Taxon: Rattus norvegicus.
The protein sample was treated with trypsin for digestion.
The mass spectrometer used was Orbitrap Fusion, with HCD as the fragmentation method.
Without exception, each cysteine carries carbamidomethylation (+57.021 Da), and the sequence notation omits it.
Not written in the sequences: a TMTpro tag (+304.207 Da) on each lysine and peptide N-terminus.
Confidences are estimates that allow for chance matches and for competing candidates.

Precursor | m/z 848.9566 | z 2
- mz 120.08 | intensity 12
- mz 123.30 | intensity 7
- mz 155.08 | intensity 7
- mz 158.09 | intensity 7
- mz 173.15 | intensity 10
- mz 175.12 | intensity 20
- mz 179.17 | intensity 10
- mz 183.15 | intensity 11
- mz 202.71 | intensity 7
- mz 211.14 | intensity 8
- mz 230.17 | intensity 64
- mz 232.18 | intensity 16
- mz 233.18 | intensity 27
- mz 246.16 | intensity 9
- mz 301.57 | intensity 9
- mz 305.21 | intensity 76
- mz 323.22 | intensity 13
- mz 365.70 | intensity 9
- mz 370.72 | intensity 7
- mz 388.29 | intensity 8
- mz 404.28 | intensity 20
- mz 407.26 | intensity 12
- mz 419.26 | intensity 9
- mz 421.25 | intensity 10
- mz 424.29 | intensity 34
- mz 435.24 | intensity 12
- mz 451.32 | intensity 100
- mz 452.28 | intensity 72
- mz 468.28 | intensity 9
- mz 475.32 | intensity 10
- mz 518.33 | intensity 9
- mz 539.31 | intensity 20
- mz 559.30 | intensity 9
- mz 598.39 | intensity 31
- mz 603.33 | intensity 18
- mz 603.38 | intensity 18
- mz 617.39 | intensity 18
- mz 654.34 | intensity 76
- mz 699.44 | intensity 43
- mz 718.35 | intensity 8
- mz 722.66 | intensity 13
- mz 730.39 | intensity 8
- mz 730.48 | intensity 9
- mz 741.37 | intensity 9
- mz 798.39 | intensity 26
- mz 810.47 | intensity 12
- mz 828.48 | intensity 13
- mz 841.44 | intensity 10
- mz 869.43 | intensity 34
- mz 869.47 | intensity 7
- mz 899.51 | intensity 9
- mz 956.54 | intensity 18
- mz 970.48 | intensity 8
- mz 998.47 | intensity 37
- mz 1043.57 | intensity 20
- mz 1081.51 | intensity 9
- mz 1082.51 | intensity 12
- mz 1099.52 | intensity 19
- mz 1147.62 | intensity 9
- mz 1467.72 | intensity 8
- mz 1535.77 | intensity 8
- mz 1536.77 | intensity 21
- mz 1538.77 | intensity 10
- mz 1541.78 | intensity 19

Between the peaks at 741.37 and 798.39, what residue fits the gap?
Gap: 57.02 | Match: glycine (G) | Residue mass: 57.02

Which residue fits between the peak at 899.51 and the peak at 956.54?
The interval measures 57.03 and matches glycine (G), residue mass 57.02.

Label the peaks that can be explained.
{"451.32": "y1", "598.39": "y2", "699.44": "y3", "828.48": "y4", "899.51": "y5", "956.54": "y6", "1043.57": "y7", "452.28": "b1", "539.31": "b2", "654.34": "b3", "741.37": "b4", "798.39": "b5", "869.43": "b6", "998.47": "b7", "1099.52": "b8", "810.47": "y4-H2O", "1081.51": "b8-H2O", "424.29": "a1", "841.44": "a6", "970.48": "a7", "120.08": "immonium F", "305.21": "whole tag", "1082.51": "b8-H2O 13C"}

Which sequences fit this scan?
1. FSDSGAETFK [0.99]

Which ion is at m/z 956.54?
The peak at m/z 956.54 belongs to y6, i.e. the last 6 residues (GAETFK), charge 1+.

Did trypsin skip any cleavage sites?
No missed cleavages.

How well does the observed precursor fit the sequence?
The expected m/z is 848.9555, making the error +1.3 ppm.

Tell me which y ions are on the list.
y1, y2, y3, y4, y5, y6 and y7.